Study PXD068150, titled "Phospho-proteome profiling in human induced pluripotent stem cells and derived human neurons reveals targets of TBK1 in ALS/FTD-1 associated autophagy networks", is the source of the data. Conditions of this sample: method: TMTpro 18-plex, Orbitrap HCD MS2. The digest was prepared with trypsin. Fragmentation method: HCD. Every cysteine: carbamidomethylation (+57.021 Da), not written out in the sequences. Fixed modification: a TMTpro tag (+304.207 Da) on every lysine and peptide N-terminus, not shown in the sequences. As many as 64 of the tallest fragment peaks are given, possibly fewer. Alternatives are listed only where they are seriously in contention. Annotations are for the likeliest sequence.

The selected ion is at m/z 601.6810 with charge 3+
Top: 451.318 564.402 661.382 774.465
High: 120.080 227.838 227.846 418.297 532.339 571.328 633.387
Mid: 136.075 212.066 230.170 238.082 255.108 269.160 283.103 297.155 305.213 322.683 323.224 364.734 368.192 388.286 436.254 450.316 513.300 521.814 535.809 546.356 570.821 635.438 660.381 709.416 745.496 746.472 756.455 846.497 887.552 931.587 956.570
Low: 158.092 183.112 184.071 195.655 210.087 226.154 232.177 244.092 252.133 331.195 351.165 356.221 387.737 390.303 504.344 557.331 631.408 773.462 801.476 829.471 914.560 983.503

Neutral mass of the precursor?
Neutral mass = 3 × (m/z − 1.00728) = 1802.021 Da.

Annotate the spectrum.
451.318 = y1+, 564.402 = y2+, 635.438 = y3+, 418.297 = b1+, 532.339 = b2+, 661.382 = b3+, 774.465 = b4+, 887.552 = b5+, 931.587 = y6-H3PO4+, 756.455 = b4-H2O+, 956.570 = b6-H3PO4+, 390.303 = a1+, 504.344 = a2+, 633.387 = a3+, 746.472 = a4+, 244.092 = NE internal, 305.213 = cleaved tag

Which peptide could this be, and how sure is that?
#1 INEILS[Phospho]NALK (0.99)